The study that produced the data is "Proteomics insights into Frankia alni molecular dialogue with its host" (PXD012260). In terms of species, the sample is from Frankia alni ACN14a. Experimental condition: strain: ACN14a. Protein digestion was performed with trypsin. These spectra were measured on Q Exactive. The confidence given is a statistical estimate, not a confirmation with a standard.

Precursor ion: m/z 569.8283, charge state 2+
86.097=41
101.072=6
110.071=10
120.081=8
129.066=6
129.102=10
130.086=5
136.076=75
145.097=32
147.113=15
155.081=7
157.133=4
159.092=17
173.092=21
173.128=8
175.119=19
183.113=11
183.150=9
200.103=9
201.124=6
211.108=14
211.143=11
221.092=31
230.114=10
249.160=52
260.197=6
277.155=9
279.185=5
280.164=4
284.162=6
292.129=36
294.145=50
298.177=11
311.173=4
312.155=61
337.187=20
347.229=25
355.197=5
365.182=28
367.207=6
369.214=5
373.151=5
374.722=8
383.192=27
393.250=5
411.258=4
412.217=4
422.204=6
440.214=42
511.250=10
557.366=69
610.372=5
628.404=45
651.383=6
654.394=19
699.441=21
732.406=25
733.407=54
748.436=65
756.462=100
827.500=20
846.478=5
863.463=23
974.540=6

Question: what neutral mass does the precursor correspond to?
With 1.00728 as the proton mass, (m/z − 1.00728) × 2 = 1137.642 Da.

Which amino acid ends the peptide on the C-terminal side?
Lysine [K].

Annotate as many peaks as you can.
86.097 → immonium L/I
101.072 → immonium Q
129.066 → internal AG
129.102 → y1-H2O
130.086 → y1-NH3
145.097 → internal TA-CO
147.113 → y1
155.081 → internal TA-H2O
173.092 → internal TA
173.128 → internal VT-CO
183.113 → a2
183.150 → internal PL-CO
200.103 → internal AGA
201.124 → internal VT
211.108 → b2
211.143 → internal PL
230.114 → internal TAG
260.197 → y2
280.164 → internal PLS-H2O
284.162 → a3
294.145 → b3-H2O
298.177 → internal PLS
312.155 → b3
347.229 → y3
355.197 → a4
365.182 → b4-H2O
369.214 → internal APLS
383.192 → b4
411.258 → internal PLSL
412.217 → a5
422.204 → b5-H2O
440.214 → b5
511.250 → b6
557.366 → y5
628.404 → y6
699.441 → y7
756.462 → y8
827.500 → y9
974.540 → b11-H2O

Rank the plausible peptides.
1. [-17.0265]-QVTAGAAPLSLK | high

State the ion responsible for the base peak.
That's y8 at m/z 756.462, in other words the last 8 residues (GAAPLSLK), charge 1+.

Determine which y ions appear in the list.
y1, y2, y3, y5, y6, y7, y8 and y9.